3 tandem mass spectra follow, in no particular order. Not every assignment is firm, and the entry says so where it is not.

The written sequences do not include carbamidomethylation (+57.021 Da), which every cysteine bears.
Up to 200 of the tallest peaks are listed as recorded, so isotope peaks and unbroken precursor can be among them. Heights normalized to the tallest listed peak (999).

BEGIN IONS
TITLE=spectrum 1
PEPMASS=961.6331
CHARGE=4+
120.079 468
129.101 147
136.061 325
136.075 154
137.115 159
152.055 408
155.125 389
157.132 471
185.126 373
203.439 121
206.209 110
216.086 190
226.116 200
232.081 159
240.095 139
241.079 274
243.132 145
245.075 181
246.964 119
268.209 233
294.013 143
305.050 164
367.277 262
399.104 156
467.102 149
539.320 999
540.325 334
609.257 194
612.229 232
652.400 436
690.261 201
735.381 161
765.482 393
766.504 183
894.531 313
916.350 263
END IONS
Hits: no reliable match
Measured neutral mass: 3842.503 Da

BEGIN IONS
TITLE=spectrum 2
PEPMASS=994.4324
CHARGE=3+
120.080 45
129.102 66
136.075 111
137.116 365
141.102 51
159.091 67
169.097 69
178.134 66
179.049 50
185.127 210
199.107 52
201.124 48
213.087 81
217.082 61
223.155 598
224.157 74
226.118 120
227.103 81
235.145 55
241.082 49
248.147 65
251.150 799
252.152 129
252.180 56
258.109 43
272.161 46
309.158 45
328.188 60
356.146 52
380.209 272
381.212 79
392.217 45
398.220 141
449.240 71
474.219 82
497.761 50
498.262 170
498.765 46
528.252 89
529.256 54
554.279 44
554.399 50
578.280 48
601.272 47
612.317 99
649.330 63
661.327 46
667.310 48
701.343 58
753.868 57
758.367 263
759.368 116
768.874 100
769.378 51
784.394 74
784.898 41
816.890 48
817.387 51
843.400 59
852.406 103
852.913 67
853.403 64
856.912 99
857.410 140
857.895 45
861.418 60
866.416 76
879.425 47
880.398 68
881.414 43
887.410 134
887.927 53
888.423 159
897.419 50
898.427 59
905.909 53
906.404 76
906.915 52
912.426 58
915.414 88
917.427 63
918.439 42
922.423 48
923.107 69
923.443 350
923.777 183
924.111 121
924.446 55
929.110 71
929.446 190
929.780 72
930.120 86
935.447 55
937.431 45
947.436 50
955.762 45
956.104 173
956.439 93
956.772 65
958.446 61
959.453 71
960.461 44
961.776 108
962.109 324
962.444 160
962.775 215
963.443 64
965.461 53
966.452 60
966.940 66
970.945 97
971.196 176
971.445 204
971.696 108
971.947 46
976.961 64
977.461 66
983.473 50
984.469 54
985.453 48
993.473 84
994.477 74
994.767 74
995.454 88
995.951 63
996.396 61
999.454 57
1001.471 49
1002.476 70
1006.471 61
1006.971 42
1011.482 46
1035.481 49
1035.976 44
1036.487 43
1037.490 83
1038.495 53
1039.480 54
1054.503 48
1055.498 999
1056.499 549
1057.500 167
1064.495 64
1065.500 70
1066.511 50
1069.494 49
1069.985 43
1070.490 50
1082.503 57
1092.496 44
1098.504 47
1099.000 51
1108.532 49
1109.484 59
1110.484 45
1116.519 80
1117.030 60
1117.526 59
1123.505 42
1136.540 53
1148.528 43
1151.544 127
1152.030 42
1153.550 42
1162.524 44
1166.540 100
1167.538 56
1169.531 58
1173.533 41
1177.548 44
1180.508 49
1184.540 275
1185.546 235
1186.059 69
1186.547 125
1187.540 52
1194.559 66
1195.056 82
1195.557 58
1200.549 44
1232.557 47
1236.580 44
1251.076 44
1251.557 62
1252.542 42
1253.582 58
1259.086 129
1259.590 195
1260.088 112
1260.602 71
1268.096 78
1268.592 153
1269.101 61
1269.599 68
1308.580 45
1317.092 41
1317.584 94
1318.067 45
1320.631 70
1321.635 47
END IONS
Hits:
  HLFS[Phospho]STENLAAGS[Phospho]WK[Label:13C(6)15N(2)]EPAEGGGLSSDR[Label:13C(6)15N(4)] | low
  HLFSS[Phospho]TENLAAGS[Phospho]WK[Label:13C(6)15N(2)]EPAEGGGLSSDR[Label:13C(6)15N(4)] | low
  HLFSST[Phospho]ENLAAGS[Phospho]WK[Label:13C(6)15N(2)]EPAEGGGLSSDR[Label:13C(6)15N(4)] | very low
Same sequence; the site is what is uncertain.
Taxon: Homo sapiens
Measured neutral mass: 2980.275 Da
Ions assigned for the first candidate:
| m/z | ion |
|---|---|
| 1055.498 | y11 |
| 251.150 | b2 |
| 223.155 | a2 |
| 1056.499 | y11 M+1 |
| 962.109 | p-H3PO4^3 M+1 |
| 1184.540 | y12 |
| 380.209 | b3-H2O |
| 758.367 | y8 |
| 1185.546 | y12 M+1 |
| 962.775 | p-H3PO4^3 M+3 |
| 185.127 | y1 |
| 1057.500 | y11 M+2 |
| 962.444 | p-H3PO4^3 M+2 |
| 398.220 | b3 |
| 887.410 | y9 |
| 252.152 | b2 M+1 |
| 1186.547 | y12 M+2 |
| 759.368 | y8 M+1 |
| 961.776 | p-H3PO4^3 |
| 852.406 | y17-H3PO4^2 |
| 1166.540 | y12-H2O |
| 1317.584 | y25-H3PO4^2 M+1 |
| 528.252 | y11^2 |
| 1037.490 | y11-H2O |
| 474.219 | y4 |
| 227.103 | internal-EP |
| 381.212 | b3-H2O M+1 |
| 224.157 | a2 M+1 |
| 959.453 | y10 M+1 |
| 169.097 | internal-PA |
| 159.091 | imm W |
| 852.913 | y17-H3PO4^2 M+1 |
| 853.403 | y17-H3PO4^2 M+2 |
| 958.446 | y10 |
| 701.343 | y7 |
| 753.868 | y14^2 |
| 1167.538 | y12-H2O M+1 |
| 1038.495 | y11-H2O M+1 |
| 887.927 | y18-H3PO4^2 |
| 1187.540 | y12 M+3 |
| 199.107 | internal-EP-CO |
| 817.387 | y16-H3PO4^2 M+1 |
| 141.102 | internal-PA-CO |
| 1180.508 | b10 |
| 201.124 | internal-LS |
| 816.890 | y16-H3PO4^2 |
| 1011.482 | b9-H3PO4 |
| 1318.067 | y25-H3PO4^2 M+2 |
| 120.080 | imm F |
| 960.461 | y10 M+2 |
| 554.279 | b5-H3PO4 |
| 258.109 | internal-AEG |
| 1317.092 | y25-H3PO4^2 |

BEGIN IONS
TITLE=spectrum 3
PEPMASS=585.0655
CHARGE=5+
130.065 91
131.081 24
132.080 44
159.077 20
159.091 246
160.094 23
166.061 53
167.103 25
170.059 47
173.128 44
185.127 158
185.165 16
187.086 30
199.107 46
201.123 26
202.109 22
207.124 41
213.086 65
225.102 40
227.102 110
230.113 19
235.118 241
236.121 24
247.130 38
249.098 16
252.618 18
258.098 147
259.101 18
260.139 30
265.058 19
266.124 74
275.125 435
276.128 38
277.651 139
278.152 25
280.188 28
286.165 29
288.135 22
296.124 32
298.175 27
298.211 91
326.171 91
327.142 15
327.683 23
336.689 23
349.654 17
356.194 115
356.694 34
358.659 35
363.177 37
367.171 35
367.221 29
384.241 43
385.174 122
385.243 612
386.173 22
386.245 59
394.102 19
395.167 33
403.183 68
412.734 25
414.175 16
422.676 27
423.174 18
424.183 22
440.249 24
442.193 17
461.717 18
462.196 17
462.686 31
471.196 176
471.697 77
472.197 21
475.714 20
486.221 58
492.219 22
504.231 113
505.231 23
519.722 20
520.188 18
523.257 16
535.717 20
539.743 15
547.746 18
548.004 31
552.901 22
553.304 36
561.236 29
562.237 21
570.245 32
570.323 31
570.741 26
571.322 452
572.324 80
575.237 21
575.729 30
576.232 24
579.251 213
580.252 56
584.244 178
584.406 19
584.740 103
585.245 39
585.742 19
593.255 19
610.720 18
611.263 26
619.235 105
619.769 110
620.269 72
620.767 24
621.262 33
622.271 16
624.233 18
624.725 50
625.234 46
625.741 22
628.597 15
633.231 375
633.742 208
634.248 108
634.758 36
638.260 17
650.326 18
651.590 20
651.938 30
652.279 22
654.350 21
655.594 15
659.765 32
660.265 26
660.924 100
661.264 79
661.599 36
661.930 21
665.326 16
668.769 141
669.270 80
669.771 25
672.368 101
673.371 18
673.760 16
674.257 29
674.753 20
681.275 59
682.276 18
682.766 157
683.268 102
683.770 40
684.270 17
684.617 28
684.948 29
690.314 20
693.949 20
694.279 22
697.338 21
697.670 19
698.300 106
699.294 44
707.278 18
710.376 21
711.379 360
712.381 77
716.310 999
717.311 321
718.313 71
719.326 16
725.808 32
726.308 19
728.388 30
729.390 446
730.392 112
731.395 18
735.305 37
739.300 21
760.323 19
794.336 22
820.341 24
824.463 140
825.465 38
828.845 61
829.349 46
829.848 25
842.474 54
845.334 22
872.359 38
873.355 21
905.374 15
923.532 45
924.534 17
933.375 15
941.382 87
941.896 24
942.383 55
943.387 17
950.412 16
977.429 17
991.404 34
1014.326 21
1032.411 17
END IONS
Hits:
  HHQTPDPHQEENHS[Phospho]PEVIGTWSLR[Label:13C(6)15N(4)] | high
Molecular formula: C116[13C]6H180N35[15N]4O43P
Taxon: Homo sapiens
Measured neutral mass: 2920.291 Da
Ions assigned:
| m/z | ion |
|---|---|
| 716.310 | b6 |
| 385.243 | y3 |
| 571.322 | y4 |
| 729.390 | y6 |
| 275.125 | b2 |
| 711.379 | y6-H2O |
| 717.311 | b6 M+1 |
| 159.091 | imm W |
| 235.118 | internal-PH |
| 185.127 | y1 |
| 824.463 | y7-H2O |
| 277.651 | y4-NH3^2 |
| 385.174 | b3-H2O |
| 356.194 | y6-H2O^2 |
| 504.231 | b4 |
| 730.392 | y6 M+1 |
| 227.102 | internal-PE |
| 698.300 | b6-H2O |
| 672.368 | y5 |
| 660.924 | b16^3 |
| 298.211 | y2 |
| 326.171 | internal-PEV |
| 572.324 | y4 M+1 |
| 661.264 | b16^3 M+1 |
| 712.381 | y6-H2O M+1 |
| 266.124 | internal-HQ |
| 718.313 | b6 M+2 |
| 403.183 | b3 |
| 213.086 | internal-PD |
| 828.845 | b14-H3PO4^2 |
| 386.245 | y3 M+1 |
| 486.221 | b4-H2O |
| 842.474 | y7 |
| 199.107 | internal-TP |
| 829.349 | b14-H3PO4^2 M+1 |
| 923.532 | y8-H2O |
| 173.128 | internal-SL-CO |
| 699.294 | b6-H2O M+1 |
| 207.124 | internal-PH-CO |
| 247.130 | a2 |
| 825.465 | y7-H2O M+1 |
| 276.128 | b2 M+1 |
| 363.177 | internal-PHQ |
| 735.305 | internal-PHQEEN |
| 553.304 | y4-H2O |
| 661.599 | b16^3 M+2 |
| 358.659 | b6^2 |
| 367.171 | internal-HQT |
| 356.694 | y6-H2O^2 M+1 |
| 621.262 | internal-PHQEE |
| 395.167 | internal-HQE |
| 725.808 | b12^2 |
| 260.139 | internal-TW-CO |
| 286.165 | y4^2 |
| 201.123 | internal-SL |
| 278.152 | y4-NH3^2 M+1 |
| 412.734 | y7-H2O^2 |
| 829.848 | b14-H3PO4^2 M+2 |
| 941.896 | b16-H3PO4^2 |
| 131.081 | internal-GT-CO |
| 236.121 | internal-PH M+1 |
| 336.689 | y5^2 |
| 160.094 | imm W M+1 |
| 327.683 | y5-H2O^2 |
| 505.231 | b4 M+1 |
| 288.135 | internal-TW |
| 694.279 | b17^3 M+1 |
| 794.336 | b13^2 |
| 492.219 | internal-PHQE |
| 386.173 | b3-H2O M+1 |
| 661.930 | b16^3 M+3 |
| 159.077 | internal-GT |
| 475.714 | b8^2 |
| 693.949 | b17^3 |
| 394.102 | internal-S[Phospho]PE |
| 265.058 | internal-S[Phospho]P |
| 230.113 | internal-QT |
| 726.308 | b12^2 M+1 |
| 731.395 | y6 M+2 |
| 673.371 | y5 M+1 |
| 252.618 | b4^2 |
| 349.654 | b6-H2O^2 |
| 924.534 | y8-H2O M+1 |
| 442.193 | internal-QTPD |
| 950.412 | b8 |
| 719.326 | b6 M+3 |
| 622.271 | internal-PHQEE M+1 |
| 539.743 | b9^2 |

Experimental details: The sample comes from Homo sapiens. Recorded on Orbitrap Fusion.